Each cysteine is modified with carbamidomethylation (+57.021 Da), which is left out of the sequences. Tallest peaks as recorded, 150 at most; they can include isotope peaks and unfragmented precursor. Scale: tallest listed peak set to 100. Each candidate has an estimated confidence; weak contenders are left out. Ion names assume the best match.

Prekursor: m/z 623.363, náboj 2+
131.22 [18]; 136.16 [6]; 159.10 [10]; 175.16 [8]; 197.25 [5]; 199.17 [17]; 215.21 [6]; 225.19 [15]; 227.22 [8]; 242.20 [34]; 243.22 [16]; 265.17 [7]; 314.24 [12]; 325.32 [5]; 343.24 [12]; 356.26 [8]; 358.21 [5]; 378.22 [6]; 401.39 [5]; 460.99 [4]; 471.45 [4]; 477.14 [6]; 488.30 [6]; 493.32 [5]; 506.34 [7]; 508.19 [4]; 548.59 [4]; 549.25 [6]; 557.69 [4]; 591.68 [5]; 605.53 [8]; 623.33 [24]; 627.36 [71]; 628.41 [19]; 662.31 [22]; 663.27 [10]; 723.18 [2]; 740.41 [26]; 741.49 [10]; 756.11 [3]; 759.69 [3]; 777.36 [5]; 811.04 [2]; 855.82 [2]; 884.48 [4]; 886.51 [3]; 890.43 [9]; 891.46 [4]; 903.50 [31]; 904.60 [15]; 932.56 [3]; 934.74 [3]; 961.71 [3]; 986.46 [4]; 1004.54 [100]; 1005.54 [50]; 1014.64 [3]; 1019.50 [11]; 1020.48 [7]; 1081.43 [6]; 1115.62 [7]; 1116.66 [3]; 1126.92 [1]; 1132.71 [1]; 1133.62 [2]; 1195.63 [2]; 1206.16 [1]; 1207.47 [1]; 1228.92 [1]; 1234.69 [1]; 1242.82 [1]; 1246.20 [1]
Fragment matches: 175.16 = y1; 401.39 = y3; 627.36 = y5; 314.24 = y5(2+); 740.41 = y6; 903.50 = y7; 1004.54 = y8; 242.20 = b2; 343.24 = b3; 506.34 = b4; 886.51 = y7-NH3; 986.46 = y8-H2O; 1115.62 = y9-NH3; 225.19 = b2-NH3; 325.32 = b3-H2O; 488.30 = b4-H2O; 136.16 = Imm-Y; 628.41 = y5 isotope; 741.49 = y6 isotope; 904.60 = y7 isotope; 1005.54 = y8 isotope; 1116.66 = y9-NH3 isotope
Call: LQTYLPEIIR
How sure: 0.99
Formula: C58H96N14O16; Calculated monoisotopic mass: 1244.7129 Da; Stretches of unproven order: L1-Q2, P6-E7

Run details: The biological material was derived from Danio rerio. Sample details: material: extracellular vesicles. The peptides result from digestion with trypsin. Peptides were fragmented with HCD and the spectra were recorded on LTQ Orbitrap. Expect fragment mass errors of up to 0.5 m/z.